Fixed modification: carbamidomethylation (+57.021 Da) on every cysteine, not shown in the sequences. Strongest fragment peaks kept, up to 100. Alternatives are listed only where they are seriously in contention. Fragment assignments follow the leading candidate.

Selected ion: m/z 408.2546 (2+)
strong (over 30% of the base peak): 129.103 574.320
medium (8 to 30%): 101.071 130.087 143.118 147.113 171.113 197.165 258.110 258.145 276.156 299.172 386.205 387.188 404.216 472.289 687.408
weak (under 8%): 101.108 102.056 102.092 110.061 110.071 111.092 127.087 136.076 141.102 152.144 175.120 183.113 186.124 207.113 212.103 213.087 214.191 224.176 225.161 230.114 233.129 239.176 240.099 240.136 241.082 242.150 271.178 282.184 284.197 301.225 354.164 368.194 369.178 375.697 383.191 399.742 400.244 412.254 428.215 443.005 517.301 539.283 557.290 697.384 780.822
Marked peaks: imm Q 101.071, a1+ 101.108, imm E 102.056, y1-H2O+ 129.103, y1-NH3+ 130.087, internal IG-CO 143.118, y1+ 147.113, internal IG 171.113, a2+ 214.191, b2-H2O+ 224.176, b2-NH3+ 225.161, internal QE-CO 230.114, internal QE-H2O 240.099, internal IQ 242.150, internal QE 258.110, y2-H2O+ 258.145, y2+ 276.156, b3-NH3+ 282.184, internal IGI 284.197, internal GIQ 299.172, y3-H2O+ 386.205, y3-NH3+ 387.188, precursor-NH3++ 399.742, y3+ 404.216, internal IGIQ 412.254, internal GIQE 428.215, y4+ 517.301, y5-NH3+ 557.290, y5+ 574.320, y6+ 687.408
Shortlist:
  KIGIQEK, 99%
PTMs: none | Formula: C36H66N10O11 | Monoisotopic mass: 814.4913 Da | Share of listed intensity explained: 80% | Backbone bonds with an ion: 6 of 6 | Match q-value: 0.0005 | Measured neutral mass: 814.495 Da

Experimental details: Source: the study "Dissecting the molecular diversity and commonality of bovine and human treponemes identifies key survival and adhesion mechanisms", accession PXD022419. The sample: organism: Treponema sp. T19; material: cell pellet. Enzymatic digestion was performed using trypsin. The instrument used was Q Exactive.